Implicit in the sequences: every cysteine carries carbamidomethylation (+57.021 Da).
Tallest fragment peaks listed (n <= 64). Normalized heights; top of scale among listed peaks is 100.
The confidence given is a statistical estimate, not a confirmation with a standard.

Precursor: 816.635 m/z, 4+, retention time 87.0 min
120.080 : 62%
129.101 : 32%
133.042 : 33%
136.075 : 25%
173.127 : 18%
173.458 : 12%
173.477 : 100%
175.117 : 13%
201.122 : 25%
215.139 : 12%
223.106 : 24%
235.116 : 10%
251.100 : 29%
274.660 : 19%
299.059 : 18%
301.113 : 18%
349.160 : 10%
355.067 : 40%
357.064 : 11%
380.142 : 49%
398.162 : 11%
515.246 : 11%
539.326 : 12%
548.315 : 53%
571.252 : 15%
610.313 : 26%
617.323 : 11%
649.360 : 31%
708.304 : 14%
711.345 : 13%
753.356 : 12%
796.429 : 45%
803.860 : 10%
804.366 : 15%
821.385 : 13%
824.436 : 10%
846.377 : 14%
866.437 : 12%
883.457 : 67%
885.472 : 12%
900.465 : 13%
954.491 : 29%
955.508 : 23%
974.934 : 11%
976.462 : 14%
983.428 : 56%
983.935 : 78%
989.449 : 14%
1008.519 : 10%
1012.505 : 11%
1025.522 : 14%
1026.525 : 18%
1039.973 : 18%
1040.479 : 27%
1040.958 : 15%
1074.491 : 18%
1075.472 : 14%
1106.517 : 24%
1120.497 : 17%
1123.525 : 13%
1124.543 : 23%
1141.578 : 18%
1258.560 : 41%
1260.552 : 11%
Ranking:
  SLTDAHQLNYDPHNPFDICAASFTPLYR [almost certain, 99%]
PTMs: only the fixed ones
Elemental formula: C146H211N39O45S
Calculated monoisotopic mass: 3262.5142 Da
Share of listed intensity explained: 50%
Bonds covered: 14 of 27
From protein: Coatomer subunit alpha (ROHU_036037, A0A498LPI1)
Protein's organism: Labeo rohita
Precursor neutral mass: 3262.511 Da
Residues whose order the peaks leave open: S1-L2, T3-Q7, N9-D11, P12-N14, P15-D17, P25-Y27
Explained peaks: {"120.080": "F immonium", "133.042": "C(cam) immonium", "136.075": "Y immonium", "173.127": "a2", "175.117": "y1", "201.122": "b2", "274.660": "y4^2", "349.160": "PHN internal", "548.315": "y4", "649.360": "y5", "708.304": "PHNPFD internal", "753.356": "b7", "796.429": "y6", "803.860": "b14^2", "804.366": "b14^2+i", "866.437": "b8", "883.457": "y7", "954.491": "y8", "983.428": "b17^2", "983.935": "b17^2+i", "1008.519": "y9-NH3", "1025.522": "y9", "1026.525": "y9+i", "1039.973": "b18^2", "1040.479": "b18^2+i", "1258.560": "b11"}

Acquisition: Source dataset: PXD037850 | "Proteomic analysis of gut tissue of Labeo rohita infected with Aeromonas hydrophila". The sample analysed here came from Labeo rohita. The peptides come from proteins digested with trypsin. The fragmentation method was HCD, and the measurements were made on Orbitrap Fusion.